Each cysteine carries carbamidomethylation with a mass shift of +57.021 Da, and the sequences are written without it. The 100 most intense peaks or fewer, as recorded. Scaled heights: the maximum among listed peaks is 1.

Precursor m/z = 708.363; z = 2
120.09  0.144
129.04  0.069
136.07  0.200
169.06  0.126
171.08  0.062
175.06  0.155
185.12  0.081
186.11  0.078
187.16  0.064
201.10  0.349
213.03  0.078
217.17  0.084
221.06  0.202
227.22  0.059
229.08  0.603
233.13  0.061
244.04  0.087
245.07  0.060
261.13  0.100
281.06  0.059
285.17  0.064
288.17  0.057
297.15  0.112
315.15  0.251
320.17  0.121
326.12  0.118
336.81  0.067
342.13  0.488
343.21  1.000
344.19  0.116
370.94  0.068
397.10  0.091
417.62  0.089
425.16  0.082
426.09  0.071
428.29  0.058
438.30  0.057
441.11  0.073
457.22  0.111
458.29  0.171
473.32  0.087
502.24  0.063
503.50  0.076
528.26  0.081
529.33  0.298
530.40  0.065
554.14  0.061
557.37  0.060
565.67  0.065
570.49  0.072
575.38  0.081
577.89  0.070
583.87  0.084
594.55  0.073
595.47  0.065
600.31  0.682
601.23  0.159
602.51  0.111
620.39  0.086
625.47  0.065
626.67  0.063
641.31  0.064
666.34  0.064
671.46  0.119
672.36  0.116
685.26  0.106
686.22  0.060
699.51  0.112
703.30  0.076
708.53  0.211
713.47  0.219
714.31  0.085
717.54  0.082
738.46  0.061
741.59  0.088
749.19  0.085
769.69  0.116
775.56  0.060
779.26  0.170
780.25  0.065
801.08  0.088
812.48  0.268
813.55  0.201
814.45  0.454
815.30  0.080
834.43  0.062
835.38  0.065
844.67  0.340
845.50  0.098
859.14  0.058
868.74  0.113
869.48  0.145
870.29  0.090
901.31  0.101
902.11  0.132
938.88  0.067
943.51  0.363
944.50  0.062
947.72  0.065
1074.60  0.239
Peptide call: DLLMETIAADPAR (confident, 99%)
Matched intensity: 46% | Bond coverage: 10 of 12 | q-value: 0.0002 | Measured neutral mass: 1414.711 Da | Residues whose order the peaks leave open: D1-L2, P11-A12
Annotation:
y1: 175.06
a2: 201.10
b2: 229.08
b3: 342.13
y3: 343.21
y4: 458.29
b4: 473.32
y5: 529.33
y5 isotope: 530.40
y6: 600.31
y6 isotope: 601.23
b6-H2O: 685.26
b6-H2O isotope: 686.22
precursor-H2O++: 699.51
b6: 703.30
y7: 713.47
y7 isotope: 714.31
y8: 814.45
y8 isotope: 815.30
b8-H2O: 869.48
b8-H2O isotope: 870.29
y9: 943.51
y9 isotope: 944.50
y10: 1074.60

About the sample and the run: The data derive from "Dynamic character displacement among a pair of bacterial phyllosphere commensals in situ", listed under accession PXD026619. Species listed for the study: Rhizobium sp. Leaf68 and Sphingomonas sp. Leaf257. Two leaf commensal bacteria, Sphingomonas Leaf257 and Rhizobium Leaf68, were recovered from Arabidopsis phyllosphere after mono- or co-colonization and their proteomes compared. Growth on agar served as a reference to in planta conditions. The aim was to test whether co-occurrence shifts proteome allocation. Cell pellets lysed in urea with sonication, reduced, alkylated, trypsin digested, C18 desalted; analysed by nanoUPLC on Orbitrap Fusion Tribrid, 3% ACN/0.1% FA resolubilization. Digestion enzyme: trypsin. Fragmentation: HCD; instrument: Orbitrap Fusion. Fragment masses are of low resolution, good to about 0.5 m/z.